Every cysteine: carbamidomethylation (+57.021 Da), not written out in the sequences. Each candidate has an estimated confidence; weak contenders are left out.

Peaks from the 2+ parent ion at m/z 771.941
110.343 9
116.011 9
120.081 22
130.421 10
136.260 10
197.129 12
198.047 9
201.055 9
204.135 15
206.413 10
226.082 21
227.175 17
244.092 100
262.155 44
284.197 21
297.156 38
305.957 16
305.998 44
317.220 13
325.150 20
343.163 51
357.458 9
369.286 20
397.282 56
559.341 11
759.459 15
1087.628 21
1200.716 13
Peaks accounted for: 204.135 [y2], 226.082 [b2-H2O], 227.175 [int. LL], 244.092 [b2], 284.197 [int. LLG], 317.220 [y3], 325.150 [b3-H2O], 343.163 [b3], 559.341 [y5], 759.459 [y7], 1087.628 [y10], 1200.716 [y11]
Sequences that fit:
1. ENVIQTVSLELLGK | confident
Elemental formula: C68H119N17O23; Intensity explained: 49%; Backbone bonds with an ion: 7 of 13; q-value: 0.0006; From protein: Electron transfer flavoprotein subunit alpha (etfA3, Q18AQ5); Organism: Clostridioides difficile

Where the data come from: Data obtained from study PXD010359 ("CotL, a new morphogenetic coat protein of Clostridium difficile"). Species: Clostridioides difficile 630. Sample details: strain: 630; material: spores; extract: total spore proteins, urea 8 M. Proteins were proteolysed with trypsin. How were the spectra acquired? On Q Exactive HF, using HCD.